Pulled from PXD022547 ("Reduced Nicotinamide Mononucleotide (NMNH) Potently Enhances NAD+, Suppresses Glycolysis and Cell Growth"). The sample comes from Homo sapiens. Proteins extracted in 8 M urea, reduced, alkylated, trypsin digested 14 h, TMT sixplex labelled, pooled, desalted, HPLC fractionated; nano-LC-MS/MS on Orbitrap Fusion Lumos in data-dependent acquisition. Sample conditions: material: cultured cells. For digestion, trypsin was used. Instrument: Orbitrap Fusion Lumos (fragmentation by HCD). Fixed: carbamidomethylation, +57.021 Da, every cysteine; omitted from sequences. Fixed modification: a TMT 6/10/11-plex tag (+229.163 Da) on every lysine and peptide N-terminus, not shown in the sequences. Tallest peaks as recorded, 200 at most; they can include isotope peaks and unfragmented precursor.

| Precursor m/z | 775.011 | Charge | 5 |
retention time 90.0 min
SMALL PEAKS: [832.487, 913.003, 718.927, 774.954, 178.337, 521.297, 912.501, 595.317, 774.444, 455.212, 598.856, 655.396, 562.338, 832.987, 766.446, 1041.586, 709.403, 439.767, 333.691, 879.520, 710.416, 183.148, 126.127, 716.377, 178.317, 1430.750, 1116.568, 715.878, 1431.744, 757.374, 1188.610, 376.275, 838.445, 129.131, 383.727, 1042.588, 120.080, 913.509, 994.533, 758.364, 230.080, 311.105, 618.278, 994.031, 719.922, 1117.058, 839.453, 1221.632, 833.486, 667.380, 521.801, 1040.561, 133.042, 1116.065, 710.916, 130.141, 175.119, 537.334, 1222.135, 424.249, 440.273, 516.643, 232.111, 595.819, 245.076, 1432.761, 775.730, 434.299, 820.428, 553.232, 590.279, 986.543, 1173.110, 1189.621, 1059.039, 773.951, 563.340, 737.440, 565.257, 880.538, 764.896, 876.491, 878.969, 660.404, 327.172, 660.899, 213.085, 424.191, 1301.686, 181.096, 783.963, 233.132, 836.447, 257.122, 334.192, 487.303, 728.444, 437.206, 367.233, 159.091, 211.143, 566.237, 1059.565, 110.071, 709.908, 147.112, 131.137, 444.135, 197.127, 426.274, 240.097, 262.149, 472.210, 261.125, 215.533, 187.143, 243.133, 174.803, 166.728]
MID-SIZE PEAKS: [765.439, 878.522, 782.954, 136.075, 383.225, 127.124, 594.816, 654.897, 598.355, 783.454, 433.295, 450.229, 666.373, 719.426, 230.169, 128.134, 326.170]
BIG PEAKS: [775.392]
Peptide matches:
#1 HGLEVIYM[Oxidation]IEPIDEYCVQQLKEFEGK	very high, 99%
PTMs: oxidation on M8
Chemical formula: C167[13C]12H279N36[15N]3O51S2
Cleavages seen: 22 of 25
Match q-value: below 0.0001
Organism: Homo sapiens
Residues the ladder does not order: I9-E10, P11-I12, D13-E14
Peak identities: 765.44 (b5) | 878.52 (b6) | 782.95 (y9^2) | 136.08 (imm(Y)) | 383.23 (b5^2) | 127.12 (reporter ion) | 594.82 (b8^2) | 654.90 (y7^2) | 598.36 (y6^2) | 783.45 (y9^2 iso1) | 433.30 (y2) | 666.37 (b4) | 719.43 (y8^2 iso1) | 230.17 (cleaved tag) | 128.13 (reporter ion) | 326.17 (internal PID) | 832.49 (y10^2) | 913.00 (y11^2 iso1) | 718.93 (y8^2) | 521.30 (b7^2) | 912.50 (y11^2) | 595.32 (b8^2 iso1) | 455.21 (internal EPID) | 598.86 (y6^2 iso1) | 655.40 (y7^2 iso1) | 562.34 (y3) | 832.99 (y10^2 iso1) | 766.45 (b5 iso1) | 1041.59 (b7) | 709.40 (y4) | 439.77 (b6^2) | 333.69 (b4^2) | 879.52 (b6 iso1) | 710.42 (y8-17^2) | 183.15 (internal PI-28) | 126.13 (reporter ion) | 716.38 (b10^2 iso1) | 1430.75 (b10) | 1116.57 (y14^2 iso1) | 715.88 (b10^2) | 1431.74 (b10 iso1) | 1188.61 (b8) | 376.28 (y1) | 838.45 (y5) | 129.13 (reporter ion) | 383.73 (b5^2 iso1) | 1042.59 (b7 iso1) | 120.08 (imm(F)) | 913.51 (y11^2 iso2) | 994.53 (y12^2 iso1) | 311.11 (internal YM[Oxidation]) | 618.28 (internal PIDEY) | 994.03 (y12^2) | 719.92 (y8^2 iso2) | 839.45 (y5 iso1) | 833.49 (y10^2 iso2) | 667.38 (b4 iso1) | 521.80 (b7^2 iso1) | 133.04 (imm(C(cam))) | 1116.07 (y14^2) | 710.92 (y8-17^2 iso1) | 130.14 (reporter ion) | 537.33 (b3) | 424.25 (b2) | 440.27 (b6^2 iso1) | 595.82 (b8^2 iso2) | 245.08 (internal DE) | 434.30 (y2 iso1) | 820.43 (y5-18) | 553.23 (internal YM[Oxidation]IE) | 1189.62 (b8 iso1) | 563.34 (y3 iso1) | 327.17 (internal PID iso1) | 424.19 (internal IYM[Oxidation]) | 783.96 (y9^2 iso2) | 233.13 (internal M[Oxidation]I-28) | 257.12 (internal QQ) | 334.19 (b4^2 iso1) | 487.30 (internal KE) | 728.44 (internal QLKE) | 367.23 (b1) | 211.14 (internal PI) | 110.07 (imm(H)) | 131.14 (reporter ion) | 261.13 (internal M[Oxidation]I) | 243.13 (internal LE)